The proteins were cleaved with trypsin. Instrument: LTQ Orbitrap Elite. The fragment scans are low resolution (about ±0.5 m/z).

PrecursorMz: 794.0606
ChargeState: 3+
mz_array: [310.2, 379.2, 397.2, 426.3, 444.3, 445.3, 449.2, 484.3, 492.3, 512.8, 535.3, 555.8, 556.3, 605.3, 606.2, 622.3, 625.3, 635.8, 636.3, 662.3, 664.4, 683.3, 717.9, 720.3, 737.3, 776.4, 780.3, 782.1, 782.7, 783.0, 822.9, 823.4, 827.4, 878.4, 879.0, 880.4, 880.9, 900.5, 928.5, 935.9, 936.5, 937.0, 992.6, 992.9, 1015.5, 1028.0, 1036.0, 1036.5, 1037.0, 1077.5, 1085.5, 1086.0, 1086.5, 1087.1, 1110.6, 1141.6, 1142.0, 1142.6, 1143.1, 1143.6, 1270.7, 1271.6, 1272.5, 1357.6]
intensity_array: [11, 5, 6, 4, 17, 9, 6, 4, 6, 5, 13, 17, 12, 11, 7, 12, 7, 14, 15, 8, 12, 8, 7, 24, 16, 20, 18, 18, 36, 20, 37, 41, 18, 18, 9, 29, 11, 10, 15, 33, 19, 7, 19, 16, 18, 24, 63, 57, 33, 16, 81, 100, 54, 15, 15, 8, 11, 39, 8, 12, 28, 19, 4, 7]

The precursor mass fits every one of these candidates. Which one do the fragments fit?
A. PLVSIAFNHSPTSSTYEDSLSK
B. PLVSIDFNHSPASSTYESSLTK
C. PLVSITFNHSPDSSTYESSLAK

PLVSIDFNHSPASSTYESSLTK, choice B. The b and y ion matches total 9 for A, 20 for B and 7 for C.

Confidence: secure
Peaks accounted for:
| m/z | ion |
|---|---|
| 535.3 | y5 |
| 664.4 | y6 |
| 827.4 | y7 |
| 928.5 | y8 |
| 1015.5 | y9 |
| 1270.7 | y12 |
| 635.8 | y12 2+ |
| 1357.6 | y13 |
| 878.4 | y16 2+ |
| 935.9 | y17 2+ |
| 992.6 | y18 2+ |
| 662.3 | y18 3+ |
| 1036.0 | y19 2+ |
| 1085.5 | y20 2+ |
| 1142.0 | y21 2+ |
| 310.2 | b3 |
| 397.2 | b4 |
| 625.3 | b6 |
| 1110.6 | b10 |
| 555.8 | b10 2+ |
| 683.3 | b13 2+ |
| 379.2 | b4-H2O |
| 492.3 | b5-H2O |
| 717.9 | b14-H2O 2+ |
| 1271.6 | y12 13C |